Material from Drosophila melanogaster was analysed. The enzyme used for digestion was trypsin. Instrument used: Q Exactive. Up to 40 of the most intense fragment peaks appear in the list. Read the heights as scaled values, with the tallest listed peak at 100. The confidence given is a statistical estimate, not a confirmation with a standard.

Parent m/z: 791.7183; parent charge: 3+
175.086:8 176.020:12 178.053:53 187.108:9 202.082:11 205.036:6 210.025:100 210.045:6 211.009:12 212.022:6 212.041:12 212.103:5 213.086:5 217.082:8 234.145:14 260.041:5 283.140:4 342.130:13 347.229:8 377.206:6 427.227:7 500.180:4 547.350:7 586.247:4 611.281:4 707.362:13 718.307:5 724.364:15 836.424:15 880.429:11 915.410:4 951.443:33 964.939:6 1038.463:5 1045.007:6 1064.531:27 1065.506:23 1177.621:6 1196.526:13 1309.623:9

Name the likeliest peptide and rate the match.
LAQNPAEPDEMLLDEC[Carbamidomethyl]SLLSK - 0.99

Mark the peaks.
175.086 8 n/a
176.020 12 n/a
178.053 53 n/a
187.108 9 n/a
202.082 11 n/a
205.036 6 n/a
210.025 100 n/a
210.045 6 n/a
211.009 12 n/a
212.022 6 n/a
212.041 12 n/a
212.103 5 n/a
213.086 5 n/a
217.082 8 n/a
234.145 14 y2
260.041 5 n/a
283.140 4 internal NPA
342.130 13 internal EPD
347.229 8 y3
377.206 6 n/a
427.227 7 b4
500.180 4 n/a
547.350 7 y5
586.247 4 n/a
611.281 4 n/a
707.362 13 y6
718.307 5 n/a
724.364 15 b7
836.424 15 y7
880.429 11 n/a
915.410 4 n/a
951.443 33 y8
964.939 6 y17-H2O++
1038.463 5 n/a
1045.007 6 n/a
1064.531 27 y9
1065.506 23 b10
1177.621 6 y10
1196.526 13 b11
1309.623 9 b12

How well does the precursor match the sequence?
We calculate m/z 791.7153, so the error is +3.8 ppm.